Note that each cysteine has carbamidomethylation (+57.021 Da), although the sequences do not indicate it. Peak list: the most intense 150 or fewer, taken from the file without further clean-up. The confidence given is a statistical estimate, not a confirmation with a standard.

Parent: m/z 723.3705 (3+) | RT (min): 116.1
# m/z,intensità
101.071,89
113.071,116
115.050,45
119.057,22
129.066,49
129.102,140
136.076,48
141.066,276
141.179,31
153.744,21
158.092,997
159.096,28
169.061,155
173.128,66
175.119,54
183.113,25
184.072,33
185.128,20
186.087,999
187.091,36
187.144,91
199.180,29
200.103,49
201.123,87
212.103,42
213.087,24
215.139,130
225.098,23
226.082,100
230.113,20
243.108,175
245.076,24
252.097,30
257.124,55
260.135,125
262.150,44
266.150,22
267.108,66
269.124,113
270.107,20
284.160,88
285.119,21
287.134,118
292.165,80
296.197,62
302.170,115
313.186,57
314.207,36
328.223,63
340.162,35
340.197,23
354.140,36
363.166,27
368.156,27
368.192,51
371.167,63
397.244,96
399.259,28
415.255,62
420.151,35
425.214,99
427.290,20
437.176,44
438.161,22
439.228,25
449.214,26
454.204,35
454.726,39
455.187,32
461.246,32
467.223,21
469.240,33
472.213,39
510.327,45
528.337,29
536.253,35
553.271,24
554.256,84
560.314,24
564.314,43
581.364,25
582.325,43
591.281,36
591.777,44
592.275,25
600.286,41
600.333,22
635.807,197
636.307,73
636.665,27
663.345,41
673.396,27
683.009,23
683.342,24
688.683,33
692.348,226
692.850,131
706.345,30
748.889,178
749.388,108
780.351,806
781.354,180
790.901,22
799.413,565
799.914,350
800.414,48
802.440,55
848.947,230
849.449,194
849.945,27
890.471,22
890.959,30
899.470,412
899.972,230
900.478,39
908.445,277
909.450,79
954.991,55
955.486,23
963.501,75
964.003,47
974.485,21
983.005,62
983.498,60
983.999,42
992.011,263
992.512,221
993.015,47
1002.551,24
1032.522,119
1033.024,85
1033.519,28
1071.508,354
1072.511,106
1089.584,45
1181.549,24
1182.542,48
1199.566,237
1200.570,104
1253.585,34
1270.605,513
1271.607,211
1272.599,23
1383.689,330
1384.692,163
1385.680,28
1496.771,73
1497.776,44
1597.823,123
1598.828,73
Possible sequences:
1) NAGQTVTIIAQYKPEEYSR, 0.99
Mods: none; Chemical formula: C95H150N26O32; Precursor error: -0.6 ppm; Backbone bonds with an ion: 16 of 18; Protein match: Disks large homolog 4 (DLG4, P78352); Taxon: Homo sapiens; Stretches of unproven order: N1-A2, P14-E15
Annotated peaks:
175.119,y1 +R
262.150,y2 +S
425.214,y3 +Y
554.256,y4 +E
780.351,y6 +PE
908.445,y7 +K
454.726,y7²⁺
1071.508,y8 +Y
536.253,y8²⁺
1199.566,y9 +Q
600.286,y9²⁺
1270.605,y10 +A
635.807,y10²⁺
1383.689,y11 +I
692.348,y11²⁺
1496.771,y12 +I
748.889,y12²⁺
1597.823,y13 +T
799.413,y13²⁺
848.947,y14²⁺ +V
899.470,y15²⁺ +T
963.501,y16²⁺ +Q
992.011,y17²⁺ +G
186.087,b2 +NA
243.108,b3 +G
371.167,b4 +Q
472.213,b5 +T
1181.549,y9-H2O
1182.542,y9-NH3
591.281,y9-H2O²⁺
591.777,y9-NH3²⁺
1253.585,y10-NH3
790.901,y13-NH3²⁺
890.471,y15-H2O²⁺
890.959,y15-NH3²⁺
954.991,y16-NH3²⁺
983.005,y17-H2O²⁺
169.061,b2-NH3
225.098,b3-H2O
226.082,b3-NH3
354.140,b4-NH3
454.204,b5-H2O
455.187,b5-NH3
553.271,b6-H2O
158.092,a2
129.066,internal AG
173.128,internal TV-CO
183.113,internal TV-H2O
185.128,internal IA
187.144,internal TI-CO
200.103,internal AQ
201.123,internal TV
212.103,internal QT-H2O
215.139,internal TI
230.113,internal QT
257.124,internal AGQ
269.124,internal GQT-H2O
284.160,internal TVT-H2O
287.134,internal GQT
292.165,internal YK
296.197,internal VTI-H2O
302.170,internal TVT
313.186,internal IAQ
314.207,internal VTI
328.223,internal TII
363.166,internal AQY
399.259,internal TIIA
415.255,internal TVTI
427.290,internal VTII
101.071,Q immonium
136.076,Y immonium
159.096,a2 M+1
187.091,b2 M+1
592.275,y9-NH3²⁺ M+1
636.307,y10²⁺ M+1
692.850,y11²⁺ M+1
749.388,y12²⁺ M+1
781.354,y6 M+1
799.914,y13²⁺ M+1
800.414,y13²⁺ M+2
849.449,y14²⁺ M+1
849.945,y14²⁺ M+2
899.972,y15²⁺ M+1
900.478,y15²⁺ M+2
909.450,y7 M+1
955.486,y16-NH3²⁺ M+1
964.003,y16²⁺ M+1
983.498,y17-H2O²⁺ M+1
983.999,y17-H2O²⁺ M+2
992.512,y17²⁺ M+1
993.015,y17²⁺ M+2
1072.511,y8 M+1
1200.570,y9 M+1
1271.607,y10 M+1
1272.599,y10 M+2
1384.692,y11 M+1
1497.776,y12 M+1
1598.828,y13 M+1

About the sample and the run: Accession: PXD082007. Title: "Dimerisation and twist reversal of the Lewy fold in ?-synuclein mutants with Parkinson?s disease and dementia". The sample was taken from Homo sapiens. Sample conditions: material: brain; extract: sarkosyl-insoluble fraction; clinical group: Parkinson's disease; method: label-free LC-MS/MS, Q Exactive Plus. Proteins were subjected to digestion with trypsin. Frag. method: HCD.